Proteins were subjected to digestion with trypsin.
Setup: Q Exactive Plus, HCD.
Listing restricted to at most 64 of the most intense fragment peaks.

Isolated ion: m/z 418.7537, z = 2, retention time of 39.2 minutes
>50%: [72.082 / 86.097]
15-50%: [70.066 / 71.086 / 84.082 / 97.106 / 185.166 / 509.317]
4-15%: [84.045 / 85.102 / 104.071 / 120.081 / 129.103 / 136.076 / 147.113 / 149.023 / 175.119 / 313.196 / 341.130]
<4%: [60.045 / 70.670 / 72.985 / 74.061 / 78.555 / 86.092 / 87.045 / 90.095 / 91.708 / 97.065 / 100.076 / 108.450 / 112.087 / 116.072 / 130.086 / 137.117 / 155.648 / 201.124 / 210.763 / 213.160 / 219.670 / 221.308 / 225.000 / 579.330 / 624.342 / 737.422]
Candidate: VLDPVSAK[Label:13C(6)15N(2)]
Certainty: tentative, 45%
Other contenders: none close
Measured neutral mass: 835.493 Da
Annotated peaks:
313.20	y3
509.32	y5
624.34	y6
737.42	y7
213.16	b2
137.12	y1-H2O
185.17	a2
60.05	S immonium
70.07	P immonium
72.08	V immonium
86.10	L/I immonium